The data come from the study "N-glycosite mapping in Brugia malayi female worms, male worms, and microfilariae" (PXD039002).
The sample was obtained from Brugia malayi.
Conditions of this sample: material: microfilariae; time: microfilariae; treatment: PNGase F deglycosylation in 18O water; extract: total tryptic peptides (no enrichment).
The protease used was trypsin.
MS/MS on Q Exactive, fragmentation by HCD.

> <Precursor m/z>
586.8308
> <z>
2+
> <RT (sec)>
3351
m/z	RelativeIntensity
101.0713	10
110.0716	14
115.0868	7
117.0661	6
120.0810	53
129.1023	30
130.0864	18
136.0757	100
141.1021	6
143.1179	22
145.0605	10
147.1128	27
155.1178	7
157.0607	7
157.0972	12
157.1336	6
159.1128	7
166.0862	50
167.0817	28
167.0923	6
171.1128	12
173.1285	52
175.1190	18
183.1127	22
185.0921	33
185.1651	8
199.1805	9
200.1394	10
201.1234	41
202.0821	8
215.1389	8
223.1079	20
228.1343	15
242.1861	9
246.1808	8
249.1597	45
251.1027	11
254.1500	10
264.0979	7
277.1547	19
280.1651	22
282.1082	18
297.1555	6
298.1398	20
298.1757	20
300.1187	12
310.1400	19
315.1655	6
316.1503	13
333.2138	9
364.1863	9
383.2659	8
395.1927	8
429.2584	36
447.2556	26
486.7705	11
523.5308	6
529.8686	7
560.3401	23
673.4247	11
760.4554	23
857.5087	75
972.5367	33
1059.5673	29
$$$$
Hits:
1) ISDPSLINSVK | high
Modifications: none
Elemental formula: C51H89N13O18
Calculated mass: 1171.6449 Da
Explained intensity: 48%
Cleavages seen: 10 of 10
Species: Brugia malayi
Residues the ladder does not order: none
Matched peaks:
857.5087	y8
173.1285	a2
201.1234	b2
429.2584	y8++
972.5367	y9
129.1023	y1-H2O
1059.5673	y10
147.1128	y1
447.2556	y4
560.3401	y5
760.4554	y7
183.1127	b2-H2O
280.1651	int PSL-H2O
298.1398	b3-H2O
298.1757	int PSL
130.0864	y1-NH3
282.1082	int SDP-H2O
316.1503	b3
300.1187	int SDP
673.4247	y6
486.7705	y9++
333.2138	y3
395.1927	b4-H2O
246.1808	y2
315.1655	int INS
297.1555	int INS-H2O